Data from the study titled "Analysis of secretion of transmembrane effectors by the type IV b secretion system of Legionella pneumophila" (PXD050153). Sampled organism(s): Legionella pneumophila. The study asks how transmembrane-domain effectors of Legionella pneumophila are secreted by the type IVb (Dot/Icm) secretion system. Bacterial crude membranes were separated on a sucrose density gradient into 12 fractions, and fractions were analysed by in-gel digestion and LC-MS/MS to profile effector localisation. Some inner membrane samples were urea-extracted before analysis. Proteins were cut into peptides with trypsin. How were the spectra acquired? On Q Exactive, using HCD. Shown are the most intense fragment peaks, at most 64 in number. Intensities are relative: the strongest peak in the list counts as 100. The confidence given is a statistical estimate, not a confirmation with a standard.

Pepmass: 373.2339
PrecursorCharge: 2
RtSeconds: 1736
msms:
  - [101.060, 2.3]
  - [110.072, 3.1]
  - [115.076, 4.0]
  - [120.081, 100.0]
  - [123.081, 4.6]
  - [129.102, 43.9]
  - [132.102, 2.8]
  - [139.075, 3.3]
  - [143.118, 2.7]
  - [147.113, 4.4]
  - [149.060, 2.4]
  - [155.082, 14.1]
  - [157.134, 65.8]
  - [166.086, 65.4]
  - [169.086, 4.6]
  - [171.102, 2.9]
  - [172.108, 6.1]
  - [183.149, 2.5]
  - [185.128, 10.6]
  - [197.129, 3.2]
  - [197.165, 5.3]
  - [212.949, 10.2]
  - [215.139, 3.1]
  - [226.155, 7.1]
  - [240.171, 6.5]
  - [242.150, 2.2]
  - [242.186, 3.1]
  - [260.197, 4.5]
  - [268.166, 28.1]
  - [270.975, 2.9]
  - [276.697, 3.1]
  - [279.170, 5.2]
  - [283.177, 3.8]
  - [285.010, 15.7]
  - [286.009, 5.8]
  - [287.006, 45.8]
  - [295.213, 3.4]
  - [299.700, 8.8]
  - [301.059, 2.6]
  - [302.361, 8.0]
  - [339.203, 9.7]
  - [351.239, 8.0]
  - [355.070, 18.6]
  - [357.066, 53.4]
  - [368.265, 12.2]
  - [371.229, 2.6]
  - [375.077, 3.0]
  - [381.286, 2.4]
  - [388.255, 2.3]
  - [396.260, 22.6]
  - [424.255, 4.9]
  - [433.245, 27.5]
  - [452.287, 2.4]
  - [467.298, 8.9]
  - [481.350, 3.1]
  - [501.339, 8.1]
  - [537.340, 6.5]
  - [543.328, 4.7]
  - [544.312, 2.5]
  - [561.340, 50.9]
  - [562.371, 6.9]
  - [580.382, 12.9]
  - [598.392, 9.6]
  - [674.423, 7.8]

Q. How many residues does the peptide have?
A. 7 residues in total.

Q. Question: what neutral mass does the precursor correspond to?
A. From (m/z − 1.00728) × 2 we get 744.453 Da.

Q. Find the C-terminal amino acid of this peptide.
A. Phenylalanine (F)

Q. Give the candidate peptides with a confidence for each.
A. ALKPGIF (high)

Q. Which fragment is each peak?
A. y1 (166.086); y2 (279.170); y4 (433.245); y5 (561.340); y6 (674.423); b2 (185.128); b5 (467.298); b6 (580.382); y5-NH3 (544.312); b3-H2O (295.213); b4-NH3++ (197.129); b6-H2O (562.371); a2 (157.134); internal PG (155.082); internal KP (226.155); internal LK (242.186); internal PGI (268.166); internal KPG (283.177); internal LKPG (396.260); Imm-F (120.081)

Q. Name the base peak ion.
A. m/z: 120.081 | Ion: Imm-F | Description: the immonium ion of phenylalanine

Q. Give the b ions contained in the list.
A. b2, b5 and b6.

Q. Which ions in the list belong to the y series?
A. y1, y2, y4, y5 and y6.

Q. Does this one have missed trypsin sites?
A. No site was missed.